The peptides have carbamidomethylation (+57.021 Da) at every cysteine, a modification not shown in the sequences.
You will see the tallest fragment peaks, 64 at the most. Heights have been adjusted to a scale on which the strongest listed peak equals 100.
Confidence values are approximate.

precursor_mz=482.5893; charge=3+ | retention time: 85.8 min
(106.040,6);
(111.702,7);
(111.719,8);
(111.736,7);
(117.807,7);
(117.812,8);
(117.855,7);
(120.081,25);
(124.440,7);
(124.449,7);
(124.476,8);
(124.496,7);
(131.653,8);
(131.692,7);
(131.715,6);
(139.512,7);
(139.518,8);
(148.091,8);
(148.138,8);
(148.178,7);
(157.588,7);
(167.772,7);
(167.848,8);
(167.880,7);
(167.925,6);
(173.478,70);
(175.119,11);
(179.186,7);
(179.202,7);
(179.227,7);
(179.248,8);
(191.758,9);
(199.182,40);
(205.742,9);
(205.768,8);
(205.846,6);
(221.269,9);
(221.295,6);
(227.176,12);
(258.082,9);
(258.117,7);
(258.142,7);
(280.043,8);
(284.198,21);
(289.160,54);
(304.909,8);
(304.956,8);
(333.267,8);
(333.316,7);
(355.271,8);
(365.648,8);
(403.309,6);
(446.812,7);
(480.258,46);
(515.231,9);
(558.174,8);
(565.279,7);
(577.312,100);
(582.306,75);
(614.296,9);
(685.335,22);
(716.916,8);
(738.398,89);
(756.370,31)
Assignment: FTEHVAALPGFTR
Confidence: near certain
Other contenders: none close
Mods: none; Monoisotopic mass: 1444.7463 Da; Matched intensity: 32%; Cleavages seen: 7 of 12; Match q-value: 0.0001; From protein: glycine dehydrogenase (aminomethyl-transferring) (gcvPB, Q72C60); Residues: 80-92; Species: Nitratidesulfovibrio vulgaris; Measured neutral mass: 1444.746 Da
Peak annotations: y(1) = 175.119, y(4) = 480.258, y(5) = 577.312, y(5)^2 = 289.160, b(4) = 515.231, b(4)^2 = 258.117, b(5) = 614.296, b(6) = 685.335, b(7) = 756.370, immonium F = 120.081

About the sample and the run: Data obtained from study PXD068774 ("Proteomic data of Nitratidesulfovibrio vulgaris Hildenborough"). Material from Nitratidesulfovibrio vulgaris str. Hildenborough was analysed. Conditions of this sample: strain: Hildenborough DSM 644; material: whole cell pellet; treatment: no sulfamethoxazole; dose: 0 µM; medium: hydrogen, acetate, sulfate; time: day 31, late stationary phase; extract: tryptic digest of crude extract. Peptides were produced with trypsin as the protease. Fragmentation by HCD; spectra measured on Orbitrap Fusion.